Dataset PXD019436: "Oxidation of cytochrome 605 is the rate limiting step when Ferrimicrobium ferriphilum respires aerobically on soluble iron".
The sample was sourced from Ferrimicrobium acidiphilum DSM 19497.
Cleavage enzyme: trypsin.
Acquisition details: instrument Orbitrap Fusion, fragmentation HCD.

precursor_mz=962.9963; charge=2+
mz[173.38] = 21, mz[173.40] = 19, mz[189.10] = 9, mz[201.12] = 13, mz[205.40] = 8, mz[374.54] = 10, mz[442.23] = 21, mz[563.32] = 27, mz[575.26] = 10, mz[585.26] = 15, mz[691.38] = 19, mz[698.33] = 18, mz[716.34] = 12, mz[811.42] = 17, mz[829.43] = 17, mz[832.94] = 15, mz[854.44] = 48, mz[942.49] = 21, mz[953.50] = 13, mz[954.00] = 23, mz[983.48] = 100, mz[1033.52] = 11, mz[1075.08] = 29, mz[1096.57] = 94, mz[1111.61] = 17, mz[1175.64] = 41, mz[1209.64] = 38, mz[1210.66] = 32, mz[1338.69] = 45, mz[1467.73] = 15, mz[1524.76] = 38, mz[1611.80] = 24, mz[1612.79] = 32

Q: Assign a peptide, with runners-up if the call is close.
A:
  LSLSGEELIEYQSTLSR	99%

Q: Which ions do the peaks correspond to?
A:
* 201.12 = b2
* 563.32 = y5
* 691.38 = y6
* 698.33 = b7-18
* 716.34 = b7
* 811.42 = b8-18
* 829.43 = b8
* 854.44 = y7
* 954.00 = precursor-18^2
* 983.48 = y8
* 1096.57 = y9
* 1209.64 = y10
* 1338.69 = y11
* 1467.73 = y12
* 1524.76 = y13
* 1611.80 = y14
* 1612.79 = y14 iso1

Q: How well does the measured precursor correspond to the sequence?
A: Using the theoretical m/z of 962.9967, one obtains an error of -0.5 ppm.